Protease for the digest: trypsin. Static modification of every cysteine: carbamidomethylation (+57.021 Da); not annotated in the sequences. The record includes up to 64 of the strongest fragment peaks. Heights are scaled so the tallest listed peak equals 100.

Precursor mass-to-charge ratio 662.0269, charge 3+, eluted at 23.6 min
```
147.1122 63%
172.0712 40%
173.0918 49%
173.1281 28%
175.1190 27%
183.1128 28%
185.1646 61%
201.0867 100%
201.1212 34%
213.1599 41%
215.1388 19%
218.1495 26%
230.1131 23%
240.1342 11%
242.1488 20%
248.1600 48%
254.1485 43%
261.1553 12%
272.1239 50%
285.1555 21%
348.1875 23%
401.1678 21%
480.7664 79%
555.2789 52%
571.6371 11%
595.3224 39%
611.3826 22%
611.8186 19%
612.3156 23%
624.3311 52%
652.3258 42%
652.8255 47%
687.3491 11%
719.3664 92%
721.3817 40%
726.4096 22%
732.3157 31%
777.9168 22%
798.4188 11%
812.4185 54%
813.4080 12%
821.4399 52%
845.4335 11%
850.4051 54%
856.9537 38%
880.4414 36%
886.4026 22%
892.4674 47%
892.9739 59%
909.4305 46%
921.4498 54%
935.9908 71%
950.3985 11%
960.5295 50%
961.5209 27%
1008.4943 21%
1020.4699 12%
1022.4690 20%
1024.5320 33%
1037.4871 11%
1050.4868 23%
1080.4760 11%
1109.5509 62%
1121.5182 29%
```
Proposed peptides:
1. ISAASLKESHPHDIHITK - 99%
Molecular formula: C87H142N26O27
Explained intensity: 43%
Backbone bonds with an ion: 12 of 17
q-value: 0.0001
Precursor neutral mass: 1983.059 Da
Order not fixed by the main ion series: K7-H10, P11-H12, I14-H15
Fragment matches:
mz,ion
147.1122,y1
248.1600,y2
611.3826,y5
726.4096,y6
960.5295,y8
480.7664,y8²⁺
721.3817,y12²⁺
777.9168,y13²⁺
821.4399,y14²⁺
856.9537,y15²⁺
571.6371,y15³⁺
892.4674,y16²⁺
595.3224,y16³⁺
935.9908,y17²⁺
624.3311,y17³⁺
201.1212,b2
1024.5320,b10
687.3491,b13²⁺
812.4185,b15²⁺
183.1128,b2-H2O
254.1485,b3-H2O
173.1281,a2
230.1131,internal-SAA
892.9739,y16²⁺ iso1